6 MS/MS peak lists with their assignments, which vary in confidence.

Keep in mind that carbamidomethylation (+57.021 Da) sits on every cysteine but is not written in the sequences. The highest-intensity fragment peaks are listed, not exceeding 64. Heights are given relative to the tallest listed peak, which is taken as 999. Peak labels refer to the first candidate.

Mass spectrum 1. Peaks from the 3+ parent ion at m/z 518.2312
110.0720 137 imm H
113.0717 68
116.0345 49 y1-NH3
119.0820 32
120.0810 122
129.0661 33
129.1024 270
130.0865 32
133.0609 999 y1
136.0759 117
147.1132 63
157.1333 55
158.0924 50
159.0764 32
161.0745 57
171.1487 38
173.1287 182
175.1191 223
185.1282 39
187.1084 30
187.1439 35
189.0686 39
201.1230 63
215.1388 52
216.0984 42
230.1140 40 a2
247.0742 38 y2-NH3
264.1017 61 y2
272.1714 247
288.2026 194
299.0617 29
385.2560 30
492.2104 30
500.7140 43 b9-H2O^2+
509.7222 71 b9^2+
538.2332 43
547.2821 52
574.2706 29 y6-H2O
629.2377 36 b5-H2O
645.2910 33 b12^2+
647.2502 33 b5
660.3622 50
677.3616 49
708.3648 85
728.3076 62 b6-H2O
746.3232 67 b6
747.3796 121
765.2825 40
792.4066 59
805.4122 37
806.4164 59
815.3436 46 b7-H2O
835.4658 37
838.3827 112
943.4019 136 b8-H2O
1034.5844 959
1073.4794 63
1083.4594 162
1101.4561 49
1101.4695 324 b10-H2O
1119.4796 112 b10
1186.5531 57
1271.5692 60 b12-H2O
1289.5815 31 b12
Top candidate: EQHHDVSQGTLGMN (fairly confident)
Precursor error: -1.2 ppm
Share of listed intensity explained: 36%

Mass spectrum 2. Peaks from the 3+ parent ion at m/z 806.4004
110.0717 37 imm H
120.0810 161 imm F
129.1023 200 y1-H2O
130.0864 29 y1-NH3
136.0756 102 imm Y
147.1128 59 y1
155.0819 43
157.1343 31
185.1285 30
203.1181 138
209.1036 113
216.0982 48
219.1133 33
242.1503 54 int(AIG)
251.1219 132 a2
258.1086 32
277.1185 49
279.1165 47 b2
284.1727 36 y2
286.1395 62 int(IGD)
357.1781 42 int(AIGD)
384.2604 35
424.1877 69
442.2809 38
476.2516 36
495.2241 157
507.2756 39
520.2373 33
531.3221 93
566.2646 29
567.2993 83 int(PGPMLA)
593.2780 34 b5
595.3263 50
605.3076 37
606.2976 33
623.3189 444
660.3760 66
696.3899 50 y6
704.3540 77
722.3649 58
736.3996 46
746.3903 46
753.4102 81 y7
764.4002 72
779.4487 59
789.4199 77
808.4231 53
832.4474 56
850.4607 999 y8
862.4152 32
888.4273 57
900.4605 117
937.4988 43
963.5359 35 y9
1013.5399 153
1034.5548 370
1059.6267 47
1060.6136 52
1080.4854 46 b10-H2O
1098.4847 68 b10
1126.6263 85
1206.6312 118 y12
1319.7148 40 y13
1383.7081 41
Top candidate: FMTNVN(deam)GVYAIGDAIPGPMLAHK (leaning)

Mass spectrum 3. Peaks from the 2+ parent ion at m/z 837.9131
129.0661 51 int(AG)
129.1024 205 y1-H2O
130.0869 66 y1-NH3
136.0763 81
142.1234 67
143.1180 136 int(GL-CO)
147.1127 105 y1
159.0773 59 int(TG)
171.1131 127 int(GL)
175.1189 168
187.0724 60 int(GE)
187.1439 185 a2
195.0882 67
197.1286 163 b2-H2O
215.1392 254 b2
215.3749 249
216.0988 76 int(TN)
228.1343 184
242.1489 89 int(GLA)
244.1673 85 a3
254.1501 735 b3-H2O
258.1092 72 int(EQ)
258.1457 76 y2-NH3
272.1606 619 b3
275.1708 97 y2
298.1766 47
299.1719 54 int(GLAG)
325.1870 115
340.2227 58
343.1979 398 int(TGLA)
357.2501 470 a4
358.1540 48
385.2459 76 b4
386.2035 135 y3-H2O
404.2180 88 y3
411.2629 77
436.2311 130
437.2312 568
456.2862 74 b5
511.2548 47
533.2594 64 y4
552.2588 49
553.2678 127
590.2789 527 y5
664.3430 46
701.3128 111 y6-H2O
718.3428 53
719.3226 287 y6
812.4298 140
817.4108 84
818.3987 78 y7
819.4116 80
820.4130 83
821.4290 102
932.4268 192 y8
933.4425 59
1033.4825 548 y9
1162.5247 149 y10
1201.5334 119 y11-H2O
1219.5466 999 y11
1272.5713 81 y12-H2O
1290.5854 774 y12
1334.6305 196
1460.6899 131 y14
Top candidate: LTGLAGETNVQ(deam)GEEQK (leaning) / LTGLAGETN(deam)VQGEEQK (doubtful)

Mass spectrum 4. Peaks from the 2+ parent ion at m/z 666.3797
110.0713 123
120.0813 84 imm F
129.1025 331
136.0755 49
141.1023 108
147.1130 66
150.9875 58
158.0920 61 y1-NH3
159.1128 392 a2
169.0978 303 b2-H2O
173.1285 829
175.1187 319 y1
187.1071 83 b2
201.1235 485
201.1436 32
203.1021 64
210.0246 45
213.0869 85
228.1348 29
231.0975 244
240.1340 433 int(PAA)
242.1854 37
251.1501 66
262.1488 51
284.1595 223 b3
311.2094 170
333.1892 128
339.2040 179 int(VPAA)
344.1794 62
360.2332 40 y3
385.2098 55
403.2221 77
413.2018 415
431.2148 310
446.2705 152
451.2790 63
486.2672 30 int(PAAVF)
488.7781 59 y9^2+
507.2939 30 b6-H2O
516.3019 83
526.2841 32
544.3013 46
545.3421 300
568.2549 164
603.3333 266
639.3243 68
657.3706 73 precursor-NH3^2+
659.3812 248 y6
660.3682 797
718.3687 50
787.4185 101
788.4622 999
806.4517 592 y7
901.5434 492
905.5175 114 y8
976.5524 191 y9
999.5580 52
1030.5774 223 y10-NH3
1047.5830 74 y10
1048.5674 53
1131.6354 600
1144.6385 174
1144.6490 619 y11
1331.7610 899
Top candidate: SVPAAVFGELGKR picked at isotope +1 (confident)
Share of listed intensity explained: 32%

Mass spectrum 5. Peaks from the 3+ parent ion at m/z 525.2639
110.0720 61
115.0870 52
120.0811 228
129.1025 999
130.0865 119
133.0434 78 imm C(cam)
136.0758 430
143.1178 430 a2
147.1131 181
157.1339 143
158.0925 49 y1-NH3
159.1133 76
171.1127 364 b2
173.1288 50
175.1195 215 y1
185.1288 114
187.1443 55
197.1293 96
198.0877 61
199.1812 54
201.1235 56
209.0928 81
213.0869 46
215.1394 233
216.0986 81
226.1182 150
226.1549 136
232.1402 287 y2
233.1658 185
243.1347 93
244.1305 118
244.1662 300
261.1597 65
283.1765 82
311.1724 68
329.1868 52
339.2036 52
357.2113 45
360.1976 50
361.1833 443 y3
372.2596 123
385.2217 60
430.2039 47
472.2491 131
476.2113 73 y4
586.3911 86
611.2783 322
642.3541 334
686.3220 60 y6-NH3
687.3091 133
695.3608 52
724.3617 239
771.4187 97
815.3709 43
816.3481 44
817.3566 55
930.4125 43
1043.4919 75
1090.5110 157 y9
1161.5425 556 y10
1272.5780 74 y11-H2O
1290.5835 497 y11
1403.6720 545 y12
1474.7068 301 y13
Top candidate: VALEACVQARN(deam)EGR (confident)
Precursor error: +1.3 ppm
Share of listed intensity explained: 39%

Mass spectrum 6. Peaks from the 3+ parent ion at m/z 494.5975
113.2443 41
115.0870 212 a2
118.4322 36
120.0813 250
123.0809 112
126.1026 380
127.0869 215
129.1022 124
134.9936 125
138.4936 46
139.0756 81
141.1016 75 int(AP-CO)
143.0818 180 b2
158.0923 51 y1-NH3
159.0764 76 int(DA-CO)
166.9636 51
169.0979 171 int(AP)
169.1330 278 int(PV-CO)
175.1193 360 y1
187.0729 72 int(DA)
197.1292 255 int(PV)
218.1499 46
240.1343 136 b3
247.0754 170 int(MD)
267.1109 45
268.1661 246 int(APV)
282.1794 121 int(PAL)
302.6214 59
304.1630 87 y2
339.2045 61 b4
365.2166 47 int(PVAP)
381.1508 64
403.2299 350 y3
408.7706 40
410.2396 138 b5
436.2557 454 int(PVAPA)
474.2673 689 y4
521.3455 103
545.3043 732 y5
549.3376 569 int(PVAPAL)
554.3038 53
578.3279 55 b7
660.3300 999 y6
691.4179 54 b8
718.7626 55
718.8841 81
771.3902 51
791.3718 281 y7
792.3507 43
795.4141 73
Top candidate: AAPVAPALMDAAVER (confident)
Precursor error: -0.1 ppm
Share of listed intensity explained: 76%

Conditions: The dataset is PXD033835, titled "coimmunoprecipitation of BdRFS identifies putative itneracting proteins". Sampled organism(s): Brachypodium distachyon. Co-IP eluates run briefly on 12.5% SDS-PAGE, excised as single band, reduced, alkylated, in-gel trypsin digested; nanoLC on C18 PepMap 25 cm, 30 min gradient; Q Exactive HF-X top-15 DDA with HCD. The digest was prepared with trypsin. Note that fragments of known charge are reported as if singly charged.